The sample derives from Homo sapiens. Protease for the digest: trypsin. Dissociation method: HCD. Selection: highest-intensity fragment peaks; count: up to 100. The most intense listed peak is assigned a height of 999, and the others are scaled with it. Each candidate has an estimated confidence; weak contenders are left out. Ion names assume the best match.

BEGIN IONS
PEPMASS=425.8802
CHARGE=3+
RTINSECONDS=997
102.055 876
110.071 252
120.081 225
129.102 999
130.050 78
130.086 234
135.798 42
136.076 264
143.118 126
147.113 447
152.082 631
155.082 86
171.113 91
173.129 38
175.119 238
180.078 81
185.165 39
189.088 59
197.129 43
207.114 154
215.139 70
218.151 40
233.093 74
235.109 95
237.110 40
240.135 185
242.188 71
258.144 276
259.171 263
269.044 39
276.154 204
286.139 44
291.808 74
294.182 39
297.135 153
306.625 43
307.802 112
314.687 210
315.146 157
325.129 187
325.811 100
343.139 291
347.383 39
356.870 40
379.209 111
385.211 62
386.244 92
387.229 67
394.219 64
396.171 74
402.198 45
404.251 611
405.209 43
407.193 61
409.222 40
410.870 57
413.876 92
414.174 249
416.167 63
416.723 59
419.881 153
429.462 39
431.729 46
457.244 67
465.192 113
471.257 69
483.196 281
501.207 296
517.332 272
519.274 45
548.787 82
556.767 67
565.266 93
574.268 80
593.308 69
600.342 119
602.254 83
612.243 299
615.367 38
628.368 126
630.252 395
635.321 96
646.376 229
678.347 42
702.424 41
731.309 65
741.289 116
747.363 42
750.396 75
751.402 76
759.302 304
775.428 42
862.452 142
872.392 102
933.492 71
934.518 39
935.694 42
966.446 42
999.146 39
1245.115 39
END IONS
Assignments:
m/z 102.055: E immonium
m/z 110.071: H immonium
m/z 129.102: y1-H2O
m/z 130.086: y1-NH3
m/z 136.076: Y immonium
m/z 147.113: y1
m/z 152.082: a1
m/z 180.078: b1
m/z 207.114: int YA-CO
m/z 235.109: int YA
m/z 242.188: int IK
m/z 258.144: y2-H2O
m/z 259.171: y4²⁺
m/z 276.154: y2
m/z 306.625: b5-H2O²⁺
m/z 314.687: y5-H2O²⁺
m/z 315.146: a2
m/z 325.129: b2-H2O
m/z 343.139: b2
m/z 379.209: y6-H2O²⁺
m/z 386.244: y3-H2O
m/z 387.229: y3-NH3
m/z 396.171: b3-H2O
m/z 404.251: y3
m/z 414.174: b3
m/z 419.881: p-H2O³⁺
m/z 431.729: y7²⁺
m/z 483.196: b4-H2O
m/z 501.207: b4
m/z 517.332: y4
m/z 548.787: y9²⁺
m/z 565.266: b9²⁺
m/z 602.254: a5
m/z 612.243: b5-H2O
m/z 628.368: y5-H2O
m/z 630.252: b5
m/z 646.376: y5
m/z 741.289: b6-H2O
m/z 759.302: b6
m/z 775.428: y6
m/z 862.452: y7
m/z 872.392: b7
m/z 933.492: y8
What it could be: {"[+42.0106]-HYASEEIKEK": "confident"}
Protein match: Spectrin beta chain, non-erythrocytic 1 (SPTBN1, Q01082)
Organism: Homo sapiens
Precursor neutral mass: 1274.619 Da
Order not shown by the fragments: none